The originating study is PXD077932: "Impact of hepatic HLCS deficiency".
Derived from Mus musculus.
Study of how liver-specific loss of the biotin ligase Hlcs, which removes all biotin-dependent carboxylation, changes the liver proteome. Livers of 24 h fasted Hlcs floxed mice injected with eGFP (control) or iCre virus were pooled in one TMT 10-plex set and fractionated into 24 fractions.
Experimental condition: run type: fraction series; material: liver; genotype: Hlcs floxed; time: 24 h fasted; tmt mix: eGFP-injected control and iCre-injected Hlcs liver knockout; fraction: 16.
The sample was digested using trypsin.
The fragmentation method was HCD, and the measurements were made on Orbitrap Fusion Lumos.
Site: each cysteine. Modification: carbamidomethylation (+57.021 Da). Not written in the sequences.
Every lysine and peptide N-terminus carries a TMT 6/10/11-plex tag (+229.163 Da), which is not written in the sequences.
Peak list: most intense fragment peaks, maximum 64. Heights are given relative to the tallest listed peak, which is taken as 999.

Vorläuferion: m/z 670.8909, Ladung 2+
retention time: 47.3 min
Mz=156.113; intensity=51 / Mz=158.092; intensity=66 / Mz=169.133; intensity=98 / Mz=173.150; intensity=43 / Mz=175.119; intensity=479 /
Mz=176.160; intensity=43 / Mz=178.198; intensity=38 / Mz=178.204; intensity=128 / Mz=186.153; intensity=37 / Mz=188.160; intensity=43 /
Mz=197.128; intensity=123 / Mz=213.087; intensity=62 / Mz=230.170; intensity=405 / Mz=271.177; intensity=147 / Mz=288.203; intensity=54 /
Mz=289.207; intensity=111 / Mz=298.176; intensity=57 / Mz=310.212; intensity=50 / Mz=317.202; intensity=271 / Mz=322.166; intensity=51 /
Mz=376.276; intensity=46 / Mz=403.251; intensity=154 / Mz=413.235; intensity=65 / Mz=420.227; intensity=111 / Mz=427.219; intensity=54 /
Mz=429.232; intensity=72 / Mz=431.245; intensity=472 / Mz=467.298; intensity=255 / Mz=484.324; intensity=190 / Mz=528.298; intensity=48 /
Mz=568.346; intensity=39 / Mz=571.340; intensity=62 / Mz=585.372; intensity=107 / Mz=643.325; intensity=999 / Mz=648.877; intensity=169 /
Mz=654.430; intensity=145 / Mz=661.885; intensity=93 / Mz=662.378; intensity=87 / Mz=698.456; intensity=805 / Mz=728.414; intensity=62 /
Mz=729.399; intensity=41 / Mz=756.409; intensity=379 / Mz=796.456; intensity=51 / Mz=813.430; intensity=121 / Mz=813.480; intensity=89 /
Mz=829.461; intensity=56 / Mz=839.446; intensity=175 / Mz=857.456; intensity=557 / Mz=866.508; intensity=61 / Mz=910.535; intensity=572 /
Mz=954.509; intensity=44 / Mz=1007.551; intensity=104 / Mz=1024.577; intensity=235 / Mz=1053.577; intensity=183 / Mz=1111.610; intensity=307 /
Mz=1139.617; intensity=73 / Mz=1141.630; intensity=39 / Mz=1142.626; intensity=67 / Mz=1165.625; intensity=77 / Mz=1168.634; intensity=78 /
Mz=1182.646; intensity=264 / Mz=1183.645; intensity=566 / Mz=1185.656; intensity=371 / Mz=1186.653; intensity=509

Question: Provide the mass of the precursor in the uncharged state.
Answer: With 1.00728 as the proton mass, (m/z − 1.00728) × 2 = 1339.767 Da.

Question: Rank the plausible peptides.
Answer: SNPDITPVLR
Confidence: very high

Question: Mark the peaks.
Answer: y1-NH3 at 158.092, internal PV-CO at 169.133, y1 at 175.119, internal PV at 197.128, internal PD at 213.087, whole tag at 230.170, y2-NH3 at 271.177, y2 at 288.203, a1 at 289.207, internal TPV at 298.176, internal PVL at 310.212, b1 at 317.202, a2 at 403.251, b2-H2O at 413.235, internal PDIT at 427.219, b2 at 431.245, y4-NH3 at 467.298, y4 at 484.324, b3 at 528.298, y5-NH3 at 568.346, y5 at 585.372, b4 at 643.325, p-H2O^2 at 661.885, p-NH3^2 at 662.378, y6 at 698.456, a5 at 728.414, b5 at 756.409, y7-NH3 at 796.456, y7 at 813.480, a6 at 829.461, b6-H2O at 839.446, b6 at 857.456, y8 at 910.535, b7 at 954.509, y9-NH3 at 1007.551, y9 at 1024.577, b8 at 1053.577

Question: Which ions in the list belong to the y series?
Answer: y1, y2, y4, y5, y6, y7, y8 and y9.

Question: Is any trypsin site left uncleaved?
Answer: No site was missed.